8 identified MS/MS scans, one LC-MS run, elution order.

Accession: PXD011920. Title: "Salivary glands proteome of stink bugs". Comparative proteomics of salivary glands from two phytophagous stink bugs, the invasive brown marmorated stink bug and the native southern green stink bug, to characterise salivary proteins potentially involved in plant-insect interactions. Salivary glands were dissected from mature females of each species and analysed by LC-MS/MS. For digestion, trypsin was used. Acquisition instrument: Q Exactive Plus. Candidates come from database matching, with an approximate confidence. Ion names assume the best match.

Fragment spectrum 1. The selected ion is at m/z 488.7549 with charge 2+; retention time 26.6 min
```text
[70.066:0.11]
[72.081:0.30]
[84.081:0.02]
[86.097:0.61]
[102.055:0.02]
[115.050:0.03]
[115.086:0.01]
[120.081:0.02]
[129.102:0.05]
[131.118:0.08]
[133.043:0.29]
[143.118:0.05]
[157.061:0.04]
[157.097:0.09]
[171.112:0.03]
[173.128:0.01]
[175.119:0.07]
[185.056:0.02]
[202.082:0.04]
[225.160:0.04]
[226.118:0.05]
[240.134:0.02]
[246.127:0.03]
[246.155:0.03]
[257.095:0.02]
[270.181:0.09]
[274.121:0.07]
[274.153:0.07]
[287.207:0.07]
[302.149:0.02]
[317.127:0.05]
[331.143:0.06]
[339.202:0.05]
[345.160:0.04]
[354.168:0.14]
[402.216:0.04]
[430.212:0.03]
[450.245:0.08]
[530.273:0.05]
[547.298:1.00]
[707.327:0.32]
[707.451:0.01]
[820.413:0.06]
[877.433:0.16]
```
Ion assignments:
70.07	imm(P)
72.08	imm(V)
86.10	imm(L/I)
120.08	imm(F)
129.10	a2+
133.04	imm(C(cam))
143.12	GL-CO internal
157.10	b2+
171.11	GL internal
175.12	y1+
246.13	LC(cam)-CO internal
246.16	y2+
270.18	b3+
274.12	LC(cam) internal
274.15	y5++
302.15	PGF internal
331.14	GLC(cam) internal
354.17	y6++
402.22	a4+
430.21	b4+
450.25	y4+
530.27	y5-NH3+
547.30	y5+
707.33	y6+
820.41	y7+
877.43	y8+
Plausible peptides:
  VGLC(cam)PGFAR (confident, 99%)
Calculated monoisotopic mass: 975.4960 Da
Matched intensity: 86%
Order not fixed by the main ion series: G6-F7

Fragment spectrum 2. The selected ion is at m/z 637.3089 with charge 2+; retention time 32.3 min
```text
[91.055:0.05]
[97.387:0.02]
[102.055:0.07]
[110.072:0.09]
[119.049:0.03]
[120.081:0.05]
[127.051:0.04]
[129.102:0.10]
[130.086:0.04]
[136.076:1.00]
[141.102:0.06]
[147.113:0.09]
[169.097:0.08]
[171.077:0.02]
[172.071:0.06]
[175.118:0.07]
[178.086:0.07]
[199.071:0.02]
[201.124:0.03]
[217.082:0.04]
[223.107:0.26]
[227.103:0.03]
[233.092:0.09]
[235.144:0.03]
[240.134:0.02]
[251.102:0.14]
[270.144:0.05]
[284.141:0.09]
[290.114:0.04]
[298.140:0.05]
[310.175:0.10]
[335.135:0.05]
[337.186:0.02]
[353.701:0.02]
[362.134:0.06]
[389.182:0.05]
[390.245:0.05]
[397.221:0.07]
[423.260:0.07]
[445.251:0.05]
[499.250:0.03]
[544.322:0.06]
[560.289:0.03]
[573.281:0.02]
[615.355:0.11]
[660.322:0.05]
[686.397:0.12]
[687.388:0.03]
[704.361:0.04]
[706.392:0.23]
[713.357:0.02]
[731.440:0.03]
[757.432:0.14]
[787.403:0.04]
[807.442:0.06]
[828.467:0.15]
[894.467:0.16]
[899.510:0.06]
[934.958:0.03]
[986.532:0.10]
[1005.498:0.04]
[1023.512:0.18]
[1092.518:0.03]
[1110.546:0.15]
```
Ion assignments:
102.06	imm(E)
129.10	y1-H2O+
130.09	y1-NH3+
136.08	imm(Y)
147.11	y1+
199.07	SE-H2O internal
217.08	SE internal
223.11	a2+
233.09	b2-H2O+
251.10	b2+
284.14	PW internal
310.18	y2+
353.70	y5++
362.13	b3-H2O+
397.22	PWI internal
423.26	y3+
560.29	PWIY internal
706.39	y5+
807.44	y6+
894.47	y7+
1005.50	y8-H2O+
1023.51	y8+
1110.55	y9+
Plausible peptides:
  YSESTPWIYK (confident, 99%)
Calculated monoisotopic mass: 1272.6027 Da
Matched intensity: 59%
Order not fixed by the main ion series: P6-W7

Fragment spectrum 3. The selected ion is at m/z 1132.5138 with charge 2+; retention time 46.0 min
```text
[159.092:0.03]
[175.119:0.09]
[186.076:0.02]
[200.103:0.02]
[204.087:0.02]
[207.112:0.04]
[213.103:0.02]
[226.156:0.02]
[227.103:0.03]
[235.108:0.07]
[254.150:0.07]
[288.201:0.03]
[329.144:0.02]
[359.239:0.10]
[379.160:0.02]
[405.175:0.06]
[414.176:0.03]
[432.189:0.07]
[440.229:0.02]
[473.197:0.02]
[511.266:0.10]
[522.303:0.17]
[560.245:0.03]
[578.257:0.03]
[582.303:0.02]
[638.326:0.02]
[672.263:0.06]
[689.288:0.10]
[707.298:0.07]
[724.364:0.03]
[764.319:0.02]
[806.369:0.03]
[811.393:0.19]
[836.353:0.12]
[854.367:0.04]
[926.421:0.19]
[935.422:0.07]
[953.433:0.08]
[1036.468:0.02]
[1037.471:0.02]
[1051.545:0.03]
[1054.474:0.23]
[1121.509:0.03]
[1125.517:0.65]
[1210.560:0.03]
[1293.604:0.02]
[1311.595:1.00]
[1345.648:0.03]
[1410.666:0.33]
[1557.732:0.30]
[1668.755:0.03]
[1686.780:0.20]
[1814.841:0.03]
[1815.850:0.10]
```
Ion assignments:
159.09	imm(W)
175.12	y1+
200.10	AQ internal
207.11	a2+
235.11	b2+
288.20	y2+
329.14	AQE internal
359.24	y3+
379.16	b4+
405.18	QEF internal
432.19	b5-H2O+
522.30	y4+
560.25	b6-H2O+
578.26	b6+
689.29	b7-H2O+
707.30	b7+
724.36	y6+
811.39	y7+
836.35	b8-H2O+
854.37	b8+
926.42	y8+
935.42	b9-H2O+
953.43	b9+
1036.47	y9-H2O+
1037.47	y9-H2O+ 13C
1054.47	y9+
1121.51	b10-H2O+
1125.52	y10+
1210.56	b11+
1311.60	y11+
1410.67	y12+
1557.73	y13+
1668.76	y14-H2O+
1686.78	y14+
1814.84	y15+
Plausible peptides:
  SFGSAQEFVWAQDSSDYAIR (confident, 99%)
Calculated monoisotopic mass: 2263.0182 Da
Matched intensity: 87%
Order not fixed by the main ion series: S1-F2, G3-S4, S15-D16

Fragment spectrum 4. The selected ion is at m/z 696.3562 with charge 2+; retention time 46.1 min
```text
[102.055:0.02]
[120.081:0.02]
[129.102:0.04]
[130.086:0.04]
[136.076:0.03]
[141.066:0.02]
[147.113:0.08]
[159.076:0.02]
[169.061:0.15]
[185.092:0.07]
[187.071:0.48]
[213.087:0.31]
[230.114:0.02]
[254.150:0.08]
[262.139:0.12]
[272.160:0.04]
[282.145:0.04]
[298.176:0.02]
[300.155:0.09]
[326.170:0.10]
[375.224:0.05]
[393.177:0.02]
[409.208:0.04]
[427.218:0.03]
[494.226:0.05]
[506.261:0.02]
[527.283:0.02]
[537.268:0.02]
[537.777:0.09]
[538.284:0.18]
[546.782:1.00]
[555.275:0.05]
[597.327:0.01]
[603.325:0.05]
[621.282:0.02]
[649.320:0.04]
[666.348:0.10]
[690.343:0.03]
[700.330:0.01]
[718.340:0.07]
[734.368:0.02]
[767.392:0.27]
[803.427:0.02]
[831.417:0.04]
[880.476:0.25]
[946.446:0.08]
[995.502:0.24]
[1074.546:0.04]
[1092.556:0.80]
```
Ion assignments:
102.06	a1+
129.10	y1-H2O+
130.09	y1-NH3+
136.08	imm(Y)
147.11	y1+
159.08	a2+
169.06	b2-H2O+
185.09	PD-CO internal
187.07	b2+
213.09	PD internal
230.11	TQ internal
262.14	y2+
272.16	a3+
282.15	b3-H2O+
300.16	b3+
326.17	LPD internal
375.22	y3+
393.18	TQY internal
427.22	PDLT internal
494.23	b5-H2O+
506.26	LTQY internal
537.78	y9-H2O++
538.28	y4+
546.78	y9++
555.28	PDLTQ internal
603.33	y10++
649.32	y5-NH3+
666.35	y5+
718.34	PDLTQY internal
767.39	y6+
880.48	y7+
995.50	y8+
1074.55	y9-H2O+
1092.56	y9+
Plausible peptides:
  EGLPDLTQYLDK (confident, 99%)
Calculated monoisotopic mass: 1390.6980 Da
Matched intensity: 92%
Order not fixed by the main ion series: E1-G2

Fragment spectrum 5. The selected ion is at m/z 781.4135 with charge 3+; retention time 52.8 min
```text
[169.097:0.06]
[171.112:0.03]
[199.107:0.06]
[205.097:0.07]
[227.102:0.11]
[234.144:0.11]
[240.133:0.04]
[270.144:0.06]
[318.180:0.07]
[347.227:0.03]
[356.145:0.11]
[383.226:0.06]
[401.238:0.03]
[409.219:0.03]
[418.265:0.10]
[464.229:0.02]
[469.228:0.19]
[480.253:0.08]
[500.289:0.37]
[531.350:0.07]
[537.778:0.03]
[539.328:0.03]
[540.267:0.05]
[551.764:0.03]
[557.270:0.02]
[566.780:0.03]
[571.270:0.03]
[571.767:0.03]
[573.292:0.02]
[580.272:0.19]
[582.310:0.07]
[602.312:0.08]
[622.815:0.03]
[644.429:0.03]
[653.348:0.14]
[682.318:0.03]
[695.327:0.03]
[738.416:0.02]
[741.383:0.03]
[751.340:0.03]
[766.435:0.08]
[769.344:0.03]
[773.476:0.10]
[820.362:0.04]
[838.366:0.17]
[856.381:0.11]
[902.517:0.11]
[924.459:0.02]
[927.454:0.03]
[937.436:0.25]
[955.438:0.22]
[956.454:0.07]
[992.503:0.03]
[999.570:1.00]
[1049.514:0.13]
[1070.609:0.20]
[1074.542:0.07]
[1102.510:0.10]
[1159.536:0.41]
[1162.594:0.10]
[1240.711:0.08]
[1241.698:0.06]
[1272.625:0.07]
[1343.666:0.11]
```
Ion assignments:
169.10	AP internal
171.11	GL internal
199.11	PE-CO internal
205.10	FG internal
227.10	PE internal
234.14	y2+
318.18	FGL internal
347.23	y3+
356.15	PEE internal
401.24	y4-NH3+
409.22	b4+
418.27	y4+
469.23	PEEI internal
480.25	b5+
500.29	y9++
531.35	y5+
551.76	b11++
571.27	b12-H2O++
571.77	b12-H2O++ 13C
580.27	b12++
582.31	PEEII internal
644.43	y6+
653.35	PEEIIA internal
682.32	b7+
751.34	b8-H2O+
769.34	b8+
773.48	y7+
838.37	b9-H2O+
856.38	b9+
902.52	y8+
927.45	a10+
937.44	b10-H2O+
955.44	b10+
999.57	y9+
1070.61	y10+
1102.51	b11+
1159.54	b12+
1240.71	y12+
1272.63	b13+
1343.67	b14+
Plausible peptides:
  ASLHASDSSVFGLAPEEIIALSK (confident, 99%)
Calculated monoisotopic mass: 2341.2165 Da
Matched intensity: 82%
Order not fixed by the main ion series: A1-H4, S6-D7, S22-K23

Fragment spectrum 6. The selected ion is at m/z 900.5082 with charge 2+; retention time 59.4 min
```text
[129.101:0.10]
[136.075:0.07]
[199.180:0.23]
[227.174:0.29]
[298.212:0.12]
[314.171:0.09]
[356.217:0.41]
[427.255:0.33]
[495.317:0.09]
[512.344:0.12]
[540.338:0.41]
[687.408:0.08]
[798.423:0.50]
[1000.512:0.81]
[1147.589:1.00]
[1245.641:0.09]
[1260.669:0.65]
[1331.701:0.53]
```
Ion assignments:
199.18	a2+
227.17	b2+
298.21	LAL internal
314.17	ELA internal
356.22	b3+
427.26	LELA internal
512.34	a5+
540.34	b5+
798.42	y6+
1000.51	y8+
1147.59	y9+
1260.67	y10+
1331.70	y11+
Plausible peptides:
  LLELALFTTPFHLER (confident, 99%)
Calculated monoisotopic mass: 1798.9982 Da
Matched intensity: 93%
Order not fixed by the main ion series: P10-R15

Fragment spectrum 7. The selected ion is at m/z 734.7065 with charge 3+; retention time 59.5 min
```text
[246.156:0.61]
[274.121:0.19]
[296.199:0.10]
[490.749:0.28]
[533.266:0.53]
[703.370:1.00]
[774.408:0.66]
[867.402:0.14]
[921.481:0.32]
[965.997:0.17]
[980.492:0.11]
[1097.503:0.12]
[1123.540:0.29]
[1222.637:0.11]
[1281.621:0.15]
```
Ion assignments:
246.16	y2+
274.12	b2+
490.75	b8++
533.27	y5+
703.37	y7+
774.41	y8+
867.40	b7+
921.48	y9+
980.49	b8+
1123.54	y11+
1222.64	y12+
1281.62	b11+
Plausible peptides:
  IC(cam)LLDDHIVMAFAGLTADAR (probable, 90%)
Calculated monoisotopic mass: 2201.0973 Da
Matched intensity: 92%
Order not fixed by the main ion series: I1-C2, L3-H7, M10-A11, G14-L15, T16-D18, A19-R20

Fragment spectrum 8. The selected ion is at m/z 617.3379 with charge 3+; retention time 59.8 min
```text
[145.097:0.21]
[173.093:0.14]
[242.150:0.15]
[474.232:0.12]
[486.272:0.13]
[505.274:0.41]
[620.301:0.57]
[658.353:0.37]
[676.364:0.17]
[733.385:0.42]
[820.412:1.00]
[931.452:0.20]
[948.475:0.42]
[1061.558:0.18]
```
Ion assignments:
145.10	a2+
173.09	b2+
242.15	LQ internal
474.23	b5-H2O+
505.27	y4+
620.30	y5+
658.35	b7-H2O+
676.36	b7+
733.39	y6+
820.41	y7+
931.45	y8-NH3+
948.48	y8+
1061.56	y9+
Plausible peptides:
  TATFAIAILQSLDTQTR (confident, 99%)
Calculated monoisotopic mass: 1848.9945 Da
Matched intensity: 97%
Order not fixed by the main ion series: T1-A2, T3-A7, T14-R17